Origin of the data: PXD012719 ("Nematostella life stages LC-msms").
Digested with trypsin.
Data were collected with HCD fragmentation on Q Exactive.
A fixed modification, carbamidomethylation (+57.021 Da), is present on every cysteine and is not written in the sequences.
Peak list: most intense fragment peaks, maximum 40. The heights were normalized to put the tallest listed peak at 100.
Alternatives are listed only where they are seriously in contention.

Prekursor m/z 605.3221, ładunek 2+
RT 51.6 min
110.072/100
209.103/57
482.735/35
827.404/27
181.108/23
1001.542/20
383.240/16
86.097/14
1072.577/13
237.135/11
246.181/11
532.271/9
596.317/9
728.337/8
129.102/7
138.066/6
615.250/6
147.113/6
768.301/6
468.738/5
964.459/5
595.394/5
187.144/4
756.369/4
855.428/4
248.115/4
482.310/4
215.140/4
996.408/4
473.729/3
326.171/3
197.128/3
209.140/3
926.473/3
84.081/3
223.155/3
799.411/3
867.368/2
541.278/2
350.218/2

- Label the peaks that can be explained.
  y1+ +K at 147.113; y2+ +V at 246.181; y3+ +H at 383.240; y4+ +V at 482.310; y5+ +I at 595.394; y9+ at 1001.542; y10+ +A at 1072.577; b2+ +HA at 209.103; b6+ at 615.250; b7+ +I at 728.337; b8+ +V at 827.404; b9+ +H at 964.459; b9++ at 482.735; b10++ +V at 532.271; y1-H2O+ at 129.102; b3-H2O+ at 248.115; b9-H2O++ at 473.729; a2+ at 181.108; a8+ at 799.411; prec-H2O++ at 596.317; internal VH-CO at 209.140; internal VH at 237.135; internal IVH at 350.218; Imm-K-NH3 at 84.081; Imm-L/I at 86.097; Imm-H at 110.072

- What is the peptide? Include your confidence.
  HAGSFDIVHVK [0.99]

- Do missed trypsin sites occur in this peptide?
  Count: 0.

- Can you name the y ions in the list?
  y1, y2, y3, y4, y5, y9 and y10.

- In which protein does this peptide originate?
  40S ribosomal protein S4 (NEMVEDRAFT_v1g173646, A7SRV8), residues 201 to 211.

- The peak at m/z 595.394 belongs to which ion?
  The signal at m/z 595.394 is annotated y5+: the last 5 residues (IVHVK), charge 1+.